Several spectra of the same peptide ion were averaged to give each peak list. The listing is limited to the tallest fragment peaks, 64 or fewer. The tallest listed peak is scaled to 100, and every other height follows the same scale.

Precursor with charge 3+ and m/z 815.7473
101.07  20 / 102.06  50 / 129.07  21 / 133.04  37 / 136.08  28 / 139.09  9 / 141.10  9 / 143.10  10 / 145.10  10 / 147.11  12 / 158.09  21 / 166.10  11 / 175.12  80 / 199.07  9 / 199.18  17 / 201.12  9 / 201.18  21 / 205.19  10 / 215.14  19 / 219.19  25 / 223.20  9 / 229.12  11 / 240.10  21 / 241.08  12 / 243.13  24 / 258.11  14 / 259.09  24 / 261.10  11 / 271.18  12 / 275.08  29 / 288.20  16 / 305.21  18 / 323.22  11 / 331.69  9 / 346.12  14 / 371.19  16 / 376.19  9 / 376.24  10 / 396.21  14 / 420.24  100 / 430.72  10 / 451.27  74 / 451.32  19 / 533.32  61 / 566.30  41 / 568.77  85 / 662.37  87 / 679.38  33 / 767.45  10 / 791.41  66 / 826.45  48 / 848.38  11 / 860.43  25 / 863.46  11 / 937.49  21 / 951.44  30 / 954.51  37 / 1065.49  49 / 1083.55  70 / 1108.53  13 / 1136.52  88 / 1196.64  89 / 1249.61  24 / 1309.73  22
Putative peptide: [+304.2054]-DIEEC[+57.0215]NAIIEQFIDYLR
How sure: secure, 99%
Lower-ranked matches: none
Modified residues: an iTRAQ 8-plex tag on the N-terminus and carbamidomethylation on C5 | Elemental formula: C101[13C]7H169N26[15N]O35S | Theoretical neutral mass: 2444.2200 Da | Explained intensity: 78% | Protein: Sensor histidine kinase EnvZ (envZ, P0AEJ4) | Location: 273-289 | Taxon: Escherichia coli | Residues the ladder does not order: none
Fragment assignments: 420.24 is b1, 1196.64 is y9, 1136.52 is b7, 662.37 is b3, 175.12 is y1, 451.27 is y3, 1083.55 is y8, 791.41 is b4, 533.32 is b2, 102.06 is immonium E, 1065.49 is b6, 826.45 is y6, 566.30 is y4, 954.51 is y7, 133.04 is immonium C(cam), 679.38 is y5, 951.44 is b5, 275.08 is internal-C[+57.0215]N, 136.08 is immonium Y, 259.09 is internal-EE, 243.13 is internal-IE, 1249.61 is b8, 1309.73 is y10, 937.49 is y7-NH3, 158.09 is y1-NH3, 240.10 is internal-EQ-H2O, 101.07 is immonium Q, 215.14 is internal-IE-CO, 305.21 is cleaved tag, 288.20 is y2, 371.19 is internal-IEQ, 258.11 is internal-EQ, 346.12 is internal-C[+57.0215]NA, 1108.53 is a7, 271.18 is y2-NH3, 241.08 is internal-EE-H2O, 229.12 is internal-ID, 376.19 is internal-FID, 201.12 is internal-ID-CO

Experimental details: Sample origin: Escherichia coli. Fragmented using HCD.